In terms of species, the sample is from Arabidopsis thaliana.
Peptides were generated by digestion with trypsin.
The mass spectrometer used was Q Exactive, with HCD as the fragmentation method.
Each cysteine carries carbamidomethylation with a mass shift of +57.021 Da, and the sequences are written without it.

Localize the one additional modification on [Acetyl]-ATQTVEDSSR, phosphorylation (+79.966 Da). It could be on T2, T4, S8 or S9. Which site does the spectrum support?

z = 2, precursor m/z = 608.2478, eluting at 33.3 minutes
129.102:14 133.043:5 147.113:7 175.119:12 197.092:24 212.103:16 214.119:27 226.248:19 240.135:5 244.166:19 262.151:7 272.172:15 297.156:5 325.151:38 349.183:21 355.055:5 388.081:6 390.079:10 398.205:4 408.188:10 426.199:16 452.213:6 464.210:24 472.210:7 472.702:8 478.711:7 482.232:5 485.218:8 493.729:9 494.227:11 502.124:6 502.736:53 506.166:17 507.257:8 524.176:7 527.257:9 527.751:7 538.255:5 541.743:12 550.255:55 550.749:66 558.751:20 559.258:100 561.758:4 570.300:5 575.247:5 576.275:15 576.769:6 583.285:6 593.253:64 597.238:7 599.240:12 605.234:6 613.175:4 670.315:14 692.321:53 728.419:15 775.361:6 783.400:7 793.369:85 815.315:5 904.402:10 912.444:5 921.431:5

Fits T2, not T4: y7+ at 793.369 and y8+ at 921.431. y5+ at 593.253, y6+ at 692.321 and y7+ at 793.369: consistent with T2, not with S8. Judged by y5+ at 593.253, y6+ at 692.321 and y7+ at 793.369, the fit is to T2 and not to S9. [Acetyl]-AT[Phospho]QTVEDSSR, modified at T2.

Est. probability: 0.99
Fragment assignments:
175.119 → y1+ +R
262.151 → y2+ +S
349.183 → y3+ +S
464.210 → y4+ +D
593.253 → y5+ +E
692.321 → y6+ +V
793.369 → y7+ +T
921.431 → y8+ +Q
524.176 → b4+
575.247 → y5-H2O+
775.361 → y7-H2O+
904.402 → y8-NH3+
452.213 → y8-H2O++
502.736 → y9-H3PO4++
197.092 → b2-H3PO4+
325.151 → b3-H3PO4+
426.199 → b4-H3PO4+
506.166 → b4-H2O+
605.234 → b5-H2O+
559.258 → parent-H3PO4++
599.240 → parent-H2O++